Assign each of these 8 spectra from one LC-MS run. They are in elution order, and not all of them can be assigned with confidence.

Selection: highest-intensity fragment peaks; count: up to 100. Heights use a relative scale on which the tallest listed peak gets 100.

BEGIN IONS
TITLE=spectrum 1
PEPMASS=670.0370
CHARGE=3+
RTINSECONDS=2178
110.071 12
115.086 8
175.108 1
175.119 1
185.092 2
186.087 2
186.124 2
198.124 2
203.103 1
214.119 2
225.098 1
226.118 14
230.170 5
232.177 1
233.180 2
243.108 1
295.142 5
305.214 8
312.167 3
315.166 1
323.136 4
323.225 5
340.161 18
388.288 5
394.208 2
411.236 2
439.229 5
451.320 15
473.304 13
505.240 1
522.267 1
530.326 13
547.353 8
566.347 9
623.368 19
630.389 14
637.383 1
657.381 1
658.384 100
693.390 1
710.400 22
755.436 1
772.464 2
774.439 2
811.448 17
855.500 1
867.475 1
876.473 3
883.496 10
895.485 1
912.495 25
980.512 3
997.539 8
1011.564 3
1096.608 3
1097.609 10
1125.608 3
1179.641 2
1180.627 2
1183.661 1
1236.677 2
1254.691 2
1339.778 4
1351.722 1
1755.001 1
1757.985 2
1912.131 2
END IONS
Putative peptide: [TMTpro]-PAGQPQNVTTSGDK[TMTpro]
How sure: 99%
Matched intensity: 76%
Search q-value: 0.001
What each peak is: 658.384 b4; 912.495 y6; 710.400 y4; 623.368 y3; 340.161 internal-PQN; 811.448 y5; 451.320 y1; 630.389 a4; 226.118 internal-QP; 530.326 b3; 473.304 b2; 883.496 b6; 566.347 y2; 997.539 b7; 305.214 intact tag; 439.229 internal-PQNV; 1011.564 y7; 980.512 b7-NH3; 1125.608 y8; 1096.608 b8; 1179.641 b9-H2O; 185.092 internal-TT-H2O; 186.124 internal-NV-CO; 198.124 internal-QP-CO; 1180.627 b9-NH3; 186.087 internal-GQ; 214.119 internal-NV; 755.436 b5; 243.108 internal-QN; 203.103 internal-TT; 855.500 a6; 175.108 internal-TT-CO; 315.166 internal-NVT

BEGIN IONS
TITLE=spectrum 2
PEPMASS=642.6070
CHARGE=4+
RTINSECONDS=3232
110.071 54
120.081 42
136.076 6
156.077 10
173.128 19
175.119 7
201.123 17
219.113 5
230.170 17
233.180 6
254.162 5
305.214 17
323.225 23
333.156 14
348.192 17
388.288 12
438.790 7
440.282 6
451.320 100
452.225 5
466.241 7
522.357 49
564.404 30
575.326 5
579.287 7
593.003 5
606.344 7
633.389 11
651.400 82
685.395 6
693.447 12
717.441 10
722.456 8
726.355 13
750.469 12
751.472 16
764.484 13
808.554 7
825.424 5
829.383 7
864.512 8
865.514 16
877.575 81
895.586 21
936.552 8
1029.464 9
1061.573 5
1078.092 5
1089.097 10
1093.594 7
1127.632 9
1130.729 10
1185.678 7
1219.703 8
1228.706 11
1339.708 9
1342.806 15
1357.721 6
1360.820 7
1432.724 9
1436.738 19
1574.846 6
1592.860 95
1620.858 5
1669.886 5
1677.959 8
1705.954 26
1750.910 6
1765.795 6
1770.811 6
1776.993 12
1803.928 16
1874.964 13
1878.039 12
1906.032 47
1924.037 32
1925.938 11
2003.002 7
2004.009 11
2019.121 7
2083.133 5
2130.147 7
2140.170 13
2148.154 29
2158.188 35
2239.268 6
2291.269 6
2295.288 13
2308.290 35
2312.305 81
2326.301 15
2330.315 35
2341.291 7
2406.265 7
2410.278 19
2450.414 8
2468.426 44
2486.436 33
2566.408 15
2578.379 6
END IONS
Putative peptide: none found

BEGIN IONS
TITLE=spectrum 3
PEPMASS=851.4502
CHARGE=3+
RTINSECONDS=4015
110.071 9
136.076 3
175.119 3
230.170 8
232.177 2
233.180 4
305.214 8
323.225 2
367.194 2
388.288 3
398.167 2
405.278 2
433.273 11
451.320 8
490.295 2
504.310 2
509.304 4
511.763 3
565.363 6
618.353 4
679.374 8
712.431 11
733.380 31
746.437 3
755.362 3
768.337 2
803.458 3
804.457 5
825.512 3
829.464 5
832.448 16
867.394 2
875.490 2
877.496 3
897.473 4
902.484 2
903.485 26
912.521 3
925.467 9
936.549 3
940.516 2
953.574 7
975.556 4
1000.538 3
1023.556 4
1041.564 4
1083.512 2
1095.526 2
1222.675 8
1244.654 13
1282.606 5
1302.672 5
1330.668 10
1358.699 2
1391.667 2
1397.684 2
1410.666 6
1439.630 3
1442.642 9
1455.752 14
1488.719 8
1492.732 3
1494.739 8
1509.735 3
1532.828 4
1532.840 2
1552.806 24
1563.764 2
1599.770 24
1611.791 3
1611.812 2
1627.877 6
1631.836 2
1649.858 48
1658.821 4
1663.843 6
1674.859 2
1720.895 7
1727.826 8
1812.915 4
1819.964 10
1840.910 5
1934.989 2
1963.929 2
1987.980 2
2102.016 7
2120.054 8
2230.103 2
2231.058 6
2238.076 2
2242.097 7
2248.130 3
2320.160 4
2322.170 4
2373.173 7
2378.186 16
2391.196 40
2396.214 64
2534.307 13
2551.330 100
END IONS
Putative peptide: [TMTpro]-QGQDVAPPPNPGDQIFNK[TMTpro], carrying a sodium ion in place of a proton (+21.982 Da) at an undetermined site
How sure: 90%
What each peak is: 1649.858 y12; 733.380 b4; 903.485 b6; 1599.770 b13; 1552.806 y11; 832.448 b5; 1455.752 y10; 1244.654 y8; 712.431 y3; 433.273 b1; 1819.964 y14; 305.214 intact tag; 1727.826 b14; 451.320 y1; 2120.054 y17; 1720.895 y13; 2102.016 b17; 953.574 y5; 565.363 y2; 1840.910 b15; 804.457 a5; 1812.915 a15; 618.353 b3; 936.549 y5-NH3; 825.512 y4; 1000.538 b7; 405.278 a1; 1987.980 b16; 1934.989 y15; 875.490 a6; 1358.699 y9; 1631.836 y12-H2O; 490.295 b2

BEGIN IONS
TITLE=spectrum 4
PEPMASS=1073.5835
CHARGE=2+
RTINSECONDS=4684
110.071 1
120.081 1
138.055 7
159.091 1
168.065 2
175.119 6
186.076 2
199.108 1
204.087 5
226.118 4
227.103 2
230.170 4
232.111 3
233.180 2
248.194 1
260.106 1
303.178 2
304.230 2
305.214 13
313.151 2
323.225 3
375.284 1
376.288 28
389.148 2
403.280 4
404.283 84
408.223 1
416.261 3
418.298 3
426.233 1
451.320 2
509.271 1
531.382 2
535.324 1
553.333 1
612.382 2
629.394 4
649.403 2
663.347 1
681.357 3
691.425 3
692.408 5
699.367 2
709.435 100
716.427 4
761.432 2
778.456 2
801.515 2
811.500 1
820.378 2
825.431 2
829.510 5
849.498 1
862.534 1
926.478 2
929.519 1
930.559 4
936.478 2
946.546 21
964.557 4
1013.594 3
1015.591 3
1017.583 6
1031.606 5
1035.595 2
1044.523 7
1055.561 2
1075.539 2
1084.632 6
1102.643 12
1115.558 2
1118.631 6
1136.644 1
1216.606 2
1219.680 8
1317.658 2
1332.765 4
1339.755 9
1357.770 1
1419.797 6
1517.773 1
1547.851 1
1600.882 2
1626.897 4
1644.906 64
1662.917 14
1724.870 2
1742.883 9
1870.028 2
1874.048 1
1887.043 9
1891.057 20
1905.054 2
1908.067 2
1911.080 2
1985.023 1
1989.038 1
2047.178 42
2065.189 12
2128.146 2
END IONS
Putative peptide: [TMTpro]-VPQSLTTAPAS[Phospho]PPVLQR
How sure: 99%
Matched intensity: 68%
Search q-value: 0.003
What each peak is: 709.435 y6; 404.283 b1; 1644.906 y16-H3PO4; 376.288 a1; 946.546 y9-H3PO4; 305.214 intact tag; 1102.643 b8; 1742.883 y16; 1339.755 b11-H3PO4; 1219.680 y12-H3PO4; 1044.523 y9; 1118.631 y11-H3PO4; 1084.632 b8-H2O; 175.119 y1; 1419.797 y14-H3PO4; 1017.583 y10-H3PO4; 829.510 b5; 1031.606 b7; 692.408 y6-NH3; 629.394 b3; 716.427 b4; 930.559 b6; 226.118 internal-PQ; 1332.765 y13-H3PO4; 1013.594 b7-H2O; 416.261 y3; 778.456 y7-H3PO4; 313.151 internal-PQS; 1724.870 y16-H2O; 1317.658 y12; 303.178 y2; 612.382 y5; 1115.558 y10; 801.515 a5; 1216.606 y11; 1547.851 y15-H3PO4; 811.500 b5-H2O; 849.498 y8-H3PO4; 1517.773 y14; 535.324 internal-PPVLQ; 426.233 internal-PQSL

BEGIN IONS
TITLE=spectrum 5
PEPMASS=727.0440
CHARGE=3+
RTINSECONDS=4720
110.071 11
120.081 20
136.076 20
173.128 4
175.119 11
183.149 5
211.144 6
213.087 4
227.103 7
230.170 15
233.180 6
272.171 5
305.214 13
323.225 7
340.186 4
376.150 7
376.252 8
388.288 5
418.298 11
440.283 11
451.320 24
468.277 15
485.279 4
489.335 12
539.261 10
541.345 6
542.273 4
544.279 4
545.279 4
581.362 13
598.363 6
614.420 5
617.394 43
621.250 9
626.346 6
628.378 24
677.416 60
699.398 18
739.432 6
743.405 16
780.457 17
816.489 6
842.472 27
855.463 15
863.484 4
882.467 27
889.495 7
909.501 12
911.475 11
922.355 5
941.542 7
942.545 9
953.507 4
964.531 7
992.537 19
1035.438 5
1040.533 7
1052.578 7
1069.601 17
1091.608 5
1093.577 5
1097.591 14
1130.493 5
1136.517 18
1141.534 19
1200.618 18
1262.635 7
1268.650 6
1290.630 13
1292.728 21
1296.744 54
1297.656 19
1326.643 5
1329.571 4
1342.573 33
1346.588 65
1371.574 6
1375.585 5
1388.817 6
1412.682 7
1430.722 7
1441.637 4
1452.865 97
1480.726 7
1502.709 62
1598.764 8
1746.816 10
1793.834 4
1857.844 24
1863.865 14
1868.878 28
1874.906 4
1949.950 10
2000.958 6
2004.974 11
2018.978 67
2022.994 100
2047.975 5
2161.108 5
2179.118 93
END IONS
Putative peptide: [TMTpro]-YLWDASVEPDPEK[TMTpro] with a sodium ion in place of a proton (+21.982 Da) (unlocalised)
How sure: 90%
What each peak is: 2179.118 prec; 1502.709 b10; 677.416 y3; 882.467 b4; 451.320 y1; 136.076 Imm-Y; 1297.656 y9; 468.277 b1; 581.362 b2; 305.214 intact tag; 1290.630 b8; 440.283 a1; 1598.764 y11; 889.495 y5; 1262.635 a8; 1040.533 b6; 1412.682 y10; 953.507 b5

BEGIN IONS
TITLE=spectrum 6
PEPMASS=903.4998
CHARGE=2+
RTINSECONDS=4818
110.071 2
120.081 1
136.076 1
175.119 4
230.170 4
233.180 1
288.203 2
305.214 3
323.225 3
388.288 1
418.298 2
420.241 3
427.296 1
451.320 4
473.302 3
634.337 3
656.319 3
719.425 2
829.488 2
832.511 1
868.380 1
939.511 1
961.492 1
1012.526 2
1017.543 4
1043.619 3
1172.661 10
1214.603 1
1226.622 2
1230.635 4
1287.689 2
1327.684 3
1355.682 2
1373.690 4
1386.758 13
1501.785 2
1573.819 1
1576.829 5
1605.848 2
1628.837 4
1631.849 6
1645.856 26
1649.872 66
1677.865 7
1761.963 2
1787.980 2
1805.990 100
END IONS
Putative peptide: unknown

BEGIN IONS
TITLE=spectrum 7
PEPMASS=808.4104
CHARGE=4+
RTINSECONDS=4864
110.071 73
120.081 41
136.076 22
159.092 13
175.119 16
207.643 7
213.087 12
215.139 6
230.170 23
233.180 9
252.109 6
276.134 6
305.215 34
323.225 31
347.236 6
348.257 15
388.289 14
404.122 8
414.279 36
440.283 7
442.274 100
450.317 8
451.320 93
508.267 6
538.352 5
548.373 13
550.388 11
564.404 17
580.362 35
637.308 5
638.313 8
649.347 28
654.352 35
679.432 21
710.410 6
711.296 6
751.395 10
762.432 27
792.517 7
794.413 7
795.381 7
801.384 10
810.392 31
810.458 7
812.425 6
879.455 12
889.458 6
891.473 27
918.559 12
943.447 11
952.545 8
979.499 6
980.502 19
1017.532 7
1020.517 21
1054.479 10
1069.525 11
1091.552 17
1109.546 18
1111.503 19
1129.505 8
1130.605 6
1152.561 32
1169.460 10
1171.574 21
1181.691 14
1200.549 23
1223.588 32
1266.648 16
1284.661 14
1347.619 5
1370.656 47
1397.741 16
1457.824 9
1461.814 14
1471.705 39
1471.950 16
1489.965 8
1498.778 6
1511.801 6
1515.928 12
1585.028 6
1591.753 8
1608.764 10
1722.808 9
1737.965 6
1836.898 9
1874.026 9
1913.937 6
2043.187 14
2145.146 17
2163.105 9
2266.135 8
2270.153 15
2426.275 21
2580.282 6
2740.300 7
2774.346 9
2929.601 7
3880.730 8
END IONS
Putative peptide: [TMTpro]-HPNGTQETILLNHTFNETQ[Deamidated]IEWFR
How sure: 75%
Alternative assignments: another sequence or form (25%)
What each peak is: 442.274 b1; 110.071 Imm-H; 1370.656 y10; 120.081 Imm-F; 1471.705 y11; 414.279 a1; 1152.561 b8-NH3; 1223.588 y9; 980.502 y7; 1109.546 y8; 175.119 y1; 159.092 Imm-W; 879.455 y6; 1608.764 y12; 1722.808 y13; 2163.105 y17; 1591.753 y12-NH3; 794.413 b5-NH3; 710.410 b4; 508.267 y3; 637.308 y4

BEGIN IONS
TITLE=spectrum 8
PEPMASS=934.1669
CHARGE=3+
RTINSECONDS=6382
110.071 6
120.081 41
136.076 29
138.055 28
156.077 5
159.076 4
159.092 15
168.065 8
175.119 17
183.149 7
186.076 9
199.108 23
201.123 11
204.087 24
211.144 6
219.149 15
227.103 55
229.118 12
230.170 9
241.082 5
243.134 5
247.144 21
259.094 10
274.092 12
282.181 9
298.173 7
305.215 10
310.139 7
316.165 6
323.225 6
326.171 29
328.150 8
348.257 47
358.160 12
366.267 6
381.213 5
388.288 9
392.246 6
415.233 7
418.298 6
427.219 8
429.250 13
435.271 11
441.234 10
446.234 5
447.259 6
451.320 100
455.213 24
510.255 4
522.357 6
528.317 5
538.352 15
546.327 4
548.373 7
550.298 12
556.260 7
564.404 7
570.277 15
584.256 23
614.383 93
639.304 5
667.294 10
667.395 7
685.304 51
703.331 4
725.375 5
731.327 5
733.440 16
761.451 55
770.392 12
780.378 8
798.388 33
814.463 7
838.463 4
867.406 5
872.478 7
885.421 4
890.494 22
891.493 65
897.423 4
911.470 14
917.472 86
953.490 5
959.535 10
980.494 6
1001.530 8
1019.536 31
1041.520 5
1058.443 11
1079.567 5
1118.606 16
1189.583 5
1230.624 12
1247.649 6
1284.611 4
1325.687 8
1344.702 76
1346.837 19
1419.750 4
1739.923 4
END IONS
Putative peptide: VFVSLPTELEDLIPEVEEFYK[TMTpro]
How sure: 99%
Matched intensity: 48%
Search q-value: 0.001
What each peak is: 451.320 y1; 614.383 y2; 1344.702 y8; 761.451 y3; 685.304 internal-PTELED; 120.081 Imm-F; 1019.536 y5; 136.076 Imm-Y; 326.171 internal-PEV; 455.213 internal-PEVE; 584.256 internal-PEVEE; 890.494 y4; 247.144 b2; 1118.606 y6; 219.149 a2; 570.277 internal-PTELE; 1230.624 b11; 358.160 internal-LED; 441.234 internal-LPTE; 305.215 intact tag; 328.150 internal-PTE; 1001.530 y5-H2O; 1325.687 b12-H2O; 415.233 b4-H2O; 872.478 y4-H2O; 298.173 internal-SLP; 310.139 internal-PTE-H2O; 447.259 internal-FVSL; 1247.649 y7; 528.317 b5-H2O; 1079.567 y15++; 731.327 internal-PEVEEF; 546.327 b5

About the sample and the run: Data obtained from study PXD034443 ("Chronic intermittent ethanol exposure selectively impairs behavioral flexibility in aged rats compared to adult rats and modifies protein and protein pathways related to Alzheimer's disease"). The origin of the sample is Rattus norvegicus. The sample: material: hippocampus; time: young adult (8 weeks old at start); tmt mix: ethanol gavage and water gavage rats; fraction: 23. Cleavage enzyme: trypsin. Run on Q Exactive HF.